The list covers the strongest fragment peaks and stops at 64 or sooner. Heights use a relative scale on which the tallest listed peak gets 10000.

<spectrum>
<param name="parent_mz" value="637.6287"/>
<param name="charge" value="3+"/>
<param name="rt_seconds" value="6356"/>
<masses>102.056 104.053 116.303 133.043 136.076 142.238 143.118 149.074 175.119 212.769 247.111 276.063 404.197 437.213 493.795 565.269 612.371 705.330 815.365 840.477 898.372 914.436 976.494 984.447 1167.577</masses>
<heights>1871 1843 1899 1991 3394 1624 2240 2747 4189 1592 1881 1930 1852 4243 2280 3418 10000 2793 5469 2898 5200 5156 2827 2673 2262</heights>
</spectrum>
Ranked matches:
1. SAENHLYVVEGM[Oxidation]QFDR (prob. 90%)
PTMs: oxidation on M12
Backbone bonds with an ion: 6 of 15
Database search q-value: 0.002
Source protein: RuBisCO large subunit-binding protein subunit beta, chloroplastic (LOC112293635, A9RLL2)
Location: 240-255
Taxon: Physcomitrium patens
Precursor neutral mass: 1909.864 Da
Assigned peaks: 175.12 (y_1) | 437.21 (y_3) | 565.27 (y_4) | 898.37 (y_7) | 815.37 (b_7) | 914.44 (b_8) | 705.33 (y_6-CH4SO) | 102.06 (immonium E) | 104.05 (immonium M) | 136.08 (immonium Y)

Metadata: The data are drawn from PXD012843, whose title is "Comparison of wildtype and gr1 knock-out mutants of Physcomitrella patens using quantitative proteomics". Species of origin: Physcomitrium patens. Experimental condition: material: protonema; treatment: high light; time: 1 h; mixed genotypes: wild type background (plastid roGFP2 sensor line) and gr1 knockout. Digestion was done with trypsin. Data were collected with HCD fragmentation on Q Exactive.